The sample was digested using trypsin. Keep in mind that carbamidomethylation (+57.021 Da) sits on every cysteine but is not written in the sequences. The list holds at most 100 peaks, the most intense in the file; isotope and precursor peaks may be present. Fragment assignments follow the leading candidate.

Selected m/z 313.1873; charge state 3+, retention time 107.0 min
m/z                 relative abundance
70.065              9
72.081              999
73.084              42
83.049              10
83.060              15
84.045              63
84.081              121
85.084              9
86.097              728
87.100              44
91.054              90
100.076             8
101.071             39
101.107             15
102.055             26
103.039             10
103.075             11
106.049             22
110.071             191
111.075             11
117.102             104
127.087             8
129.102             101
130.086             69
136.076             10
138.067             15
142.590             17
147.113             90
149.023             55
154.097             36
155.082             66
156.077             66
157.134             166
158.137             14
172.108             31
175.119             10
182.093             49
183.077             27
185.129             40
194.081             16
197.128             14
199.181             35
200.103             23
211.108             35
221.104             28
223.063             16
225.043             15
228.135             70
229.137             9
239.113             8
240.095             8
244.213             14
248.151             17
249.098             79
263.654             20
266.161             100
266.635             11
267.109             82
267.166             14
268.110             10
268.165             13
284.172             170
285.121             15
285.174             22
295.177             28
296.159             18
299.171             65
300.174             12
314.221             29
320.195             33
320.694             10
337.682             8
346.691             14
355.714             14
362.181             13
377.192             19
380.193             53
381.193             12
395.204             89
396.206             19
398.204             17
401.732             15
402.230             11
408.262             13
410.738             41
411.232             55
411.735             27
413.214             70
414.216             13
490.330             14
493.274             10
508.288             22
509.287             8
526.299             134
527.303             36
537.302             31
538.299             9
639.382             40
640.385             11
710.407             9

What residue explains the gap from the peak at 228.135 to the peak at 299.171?
Between the peaks lies a gap of 71.036, matching alanine (A), for which the residue mass is 71.037.

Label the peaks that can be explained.
| m/z | ion |
|---|---|
| 147.11 | y1 |
| 284.17 | y2 |
| 142.59 | y2^2 |
| 413.21 | y3 |
| 526.30 | y4 |
| 263.65 | y4^2 |
| 639.38 | y5 |
| 320.20 | y5^2 |
| 355.71 | y6^2 |
| 228.14 | b2 |
| 299.17 | b3 |
| 129.10 | y1-H2O |
| 130.09 | y1-NH3 |
| 266.16 | y2-H2O |
| 395.20 | y3-H2O |
| 508.29 | y4-H2O |
| 410.74 | y7-H2O^2 |
| 411.23 | y7-NH3^2 |
| 211.11 | b2-NH3 |
| 157.13 | internal AL-CO |
| 172.11 | internal QA-CO |
| 185.13 | internal AL |
| 200.10 | internal QA |
| 239.11 | internal EH-CO |
| 249.10 | internal EH-H2O |
| 267.11 | internal EH |
| 362.18 | internal LEH-H2O |
| 380.19 | internal LEH |
| 493.27 | internal LLEH |
| 72.08 | imm(V) |
| 84.05 | imm(E-H2O) |
| 84.08 | imm(K-NH3) |
| 86.10 | imm(L/I) |
| 101.07 | imm(Q) |
| 101.11 | imm(K) |
| 102.06 | imm(E) |
| 110.07 | imm(H) |
| 73.08 | imm(V)+i |
| 85.08 | imm(K-NH3)+i |
| 87.10 | imm(L/I)+i |
| 111.08 | imm(H)+i |
| 158.14 | internal AL-CO+i |
| 229.14 | b2+i |
| 267.17 | y2-H2O+i |
| 268.11 | internal EH+i |
| 285.17 | y2+i |
| 300.17 | b3+i |
| 320.69 | y5^2+i |
| 381.19 | internal LEH+i |
| 396.21 | y3-H2O+i |
| 411.74 | y7-NH3^2+i |
| 414.22 | y3+i |
| 509.29 | y4-H2O+i |
| 527.30 | y4+i |
| 640.39 | y5+i |

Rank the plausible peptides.
VQALLEHK (99%)

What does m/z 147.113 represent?
Peak m/z 147.113 -> y1: the last residue (K), charge 1+.

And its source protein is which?
Alanine--tRNA ligase (alaS, P56452, Helicobacter pylori), residues 228 to 235.